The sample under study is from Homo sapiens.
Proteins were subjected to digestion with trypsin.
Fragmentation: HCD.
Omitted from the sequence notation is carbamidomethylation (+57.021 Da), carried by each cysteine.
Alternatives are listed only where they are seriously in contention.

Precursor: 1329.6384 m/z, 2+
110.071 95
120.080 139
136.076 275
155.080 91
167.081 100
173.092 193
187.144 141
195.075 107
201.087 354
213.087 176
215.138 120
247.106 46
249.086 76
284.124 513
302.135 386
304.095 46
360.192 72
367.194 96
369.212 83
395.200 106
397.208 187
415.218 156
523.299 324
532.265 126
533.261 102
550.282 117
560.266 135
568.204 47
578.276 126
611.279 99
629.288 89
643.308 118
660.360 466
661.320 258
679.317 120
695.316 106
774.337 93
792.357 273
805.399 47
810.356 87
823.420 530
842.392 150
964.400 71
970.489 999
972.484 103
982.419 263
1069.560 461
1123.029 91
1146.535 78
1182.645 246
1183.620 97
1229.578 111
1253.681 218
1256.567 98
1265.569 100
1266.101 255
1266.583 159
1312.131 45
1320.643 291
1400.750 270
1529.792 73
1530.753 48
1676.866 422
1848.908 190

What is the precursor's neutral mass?
From (m/z − 1.00728) × 2 we get 2657.262 Da.

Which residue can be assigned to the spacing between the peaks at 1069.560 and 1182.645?
The gap equals 113.085 and corresponds to leucine or isoleucine (L/I), which has a residue mass of 113.084.

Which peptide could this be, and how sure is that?
  AETLYTMGDFEFALVFYHRGYK (prob. 0.99)

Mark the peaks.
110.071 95 H immonium
120.080 139 F immonium
136.076 275 Y immonium
155.080 91 n/a
167.081 100 n/a
173.092 193 a(2)
187.144 141 internal-TL-CO
195.075 107 n/a
201.087 354 b(2)
213.087 176 n/a
215.138 120 internal-TL
247.106 46 n/a
249.086 76 n/a
284.124 513 b(3)-H2O
302.135 386 b(3)
304.095 46 internal-MGD
360.192 72 n/a
367.194 96 y(3)
369.212 83 n/a
395.200 106 n/a
397.208 187 b(4)-H2O
415.218 156 b(4)
523.299 324 y(4)
532.265 126 n/a
533.261 102 n/a
550.282 117 n/a
560.266 135 b(5)-H2O
568.204 47 n/a
578.276 126 b(5)
611.279 99 n/a
629.288 89 n/a
643.308 118 n/a
660.360 466 y(5)
661.320 258 b(6)-H2O
679.317 120 n/a
695.316 106 n/a
774.337 93 n/a
792.357 273 b(7)-H2O
805.399 47 n/a
810.356 87 n/a
823.420 530 y(6)
842.392 150 n/a
964.400 71 b(9)-H2O
970.489 999 y(7)
972.484 103 n/a
982.419 263 b(9)
1069.560 461 y(8)
1123.029 91 n/a
1146.535 78 b(19)++
1182.645 246 y(9)
1183.620 97 n/a
1229.578 111 n/a
1253.681 218 y(10)
1256.567 98 n/a
1265.569 100 n/a
1266.101 255 n/a
1266.583 159 n/a
1312.131 45 n/a
1320.643 291 precursor-H2O++
1400.750 270 y(11)
1529.792 73 y(12)
1530.753 48 n/a
1676.866 422 y(13)
1848.908 190 y(15)